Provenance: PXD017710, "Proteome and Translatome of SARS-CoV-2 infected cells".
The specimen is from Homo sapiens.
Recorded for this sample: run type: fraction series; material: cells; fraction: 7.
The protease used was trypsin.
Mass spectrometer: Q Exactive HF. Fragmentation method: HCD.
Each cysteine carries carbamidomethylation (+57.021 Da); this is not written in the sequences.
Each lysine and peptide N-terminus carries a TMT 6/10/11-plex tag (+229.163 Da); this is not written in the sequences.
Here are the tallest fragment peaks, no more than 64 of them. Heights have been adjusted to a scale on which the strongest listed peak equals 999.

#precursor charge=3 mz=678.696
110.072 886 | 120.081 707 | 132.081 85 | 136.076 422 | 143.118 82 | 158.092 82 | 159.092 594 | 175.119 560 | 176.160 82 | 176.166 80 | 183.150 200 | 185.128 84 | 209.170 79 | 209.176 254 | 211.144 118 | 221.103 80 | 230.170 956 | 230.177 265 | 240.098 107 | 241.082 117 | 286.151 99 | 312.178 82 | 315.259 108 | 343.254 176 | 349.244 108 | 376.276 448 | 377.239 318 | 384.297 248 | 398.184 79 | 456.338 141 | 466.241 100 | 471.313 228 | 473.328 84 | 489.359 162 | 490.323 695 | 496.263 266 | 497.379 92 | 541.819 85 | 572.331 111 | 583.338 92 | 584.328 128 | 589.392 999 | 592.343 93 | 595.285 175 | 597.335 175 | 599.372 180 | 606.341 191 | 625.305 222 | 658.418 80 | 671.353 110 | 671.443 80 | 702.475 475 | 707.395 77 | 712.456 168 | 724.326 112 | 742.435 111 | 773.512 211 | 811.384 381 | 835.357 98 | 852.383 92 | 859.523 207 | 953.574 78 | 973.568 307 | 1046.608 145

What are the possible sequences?
1. FLVLATDGLWETM(ox)HR [secure]

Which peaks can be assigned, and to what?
{"175.119": "y1", "312.178": "y2", "377.239": "b1", "490.323": "b2", "589.392": "b3", "702.475": "b4", "773.512": "b5", "1046.608": "b8", "158.092": "y1-NH3", "496.263": "y4-CH4SO", "625.305": "y5-CH4SO", "811.384": "y6-CH4SO", "349.244": "a1", "185.128": "LA internal", "110.072": "imm(H)", "120.081": "imm(F)", "159.092": "imm(W)", "230.170": "cleaved tag"}

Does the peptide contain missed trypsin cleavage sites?
There are none.

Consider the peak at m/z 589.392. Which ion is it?
The peak at m/z 589.392 is b3: the first 3 residues (FLV), charge 1+.

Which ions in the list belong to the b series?
b1, b2, b3, b4, b5 and b8.